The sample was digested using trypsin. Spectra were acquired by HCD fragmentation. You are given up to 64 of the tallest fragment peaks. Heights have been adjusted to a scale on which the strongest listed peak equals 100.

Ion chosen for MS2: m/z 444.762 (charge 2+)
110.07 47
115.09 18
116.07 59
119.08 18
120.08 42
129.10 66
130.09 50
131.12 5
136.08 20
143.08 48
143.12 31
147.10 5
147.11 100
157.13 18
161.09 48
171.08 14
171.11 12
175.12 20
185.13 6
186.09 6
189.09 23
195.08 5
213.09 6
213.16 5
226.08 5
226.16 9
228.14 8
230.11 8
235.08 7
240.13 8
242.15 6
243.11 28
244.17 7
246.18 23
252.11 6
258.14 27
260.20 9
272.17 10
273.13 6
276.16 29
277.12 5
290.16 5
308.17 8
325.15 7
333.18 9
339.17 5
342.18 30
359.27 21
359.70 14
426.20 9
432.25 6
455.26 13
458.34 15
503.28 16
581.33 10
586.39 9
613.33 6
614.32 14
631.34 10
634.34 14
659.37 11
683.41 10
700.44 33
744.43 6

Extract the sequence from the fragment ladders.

The precursor at m/z 444.762 with charge 2+ has a neutral mass of 887.509 Da.

The y-ion series, read from the C-terminus, with a start of 19.018 (water plus a proton):
y1 147.11: +128.09 = K
y2 246.18: +99.07 = V
y3 359.27: +113.09 = L/I
y4 458.34: +99.07 = V
y5 586.39: +128.05 = Q
y6 700.44: +114.05 = N
From the end of the y ladder to the whole peptide (MH+): 188.08 = tentatively G + M, or S + T, order unknown

Reading, N- to C-terminus: {188.08}NQVLVK (unresolved stretches are given as masses). Leu and Ile weigh the same, so both are written L.

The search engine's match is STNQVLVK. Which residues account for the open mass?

ST accounts for the 188.08 gap (calc. 188.080).
Peptide mass: 887.508 Da (calculated).

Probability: 0.99
Labelled peaks: 147.11 y1 | 246.18 y2 | 359.27 y3 | 458.34 y4 | 586.39 y5 | 700.44 y6 | 189.09 b2 | 129.10 y1-H2O | 130.09 y1-NH3 | 683.41 y6-NH3 | 171.08 b2-H2O | 161.09 a2 | 342.18 internal NQV | 455.26 internal NQVL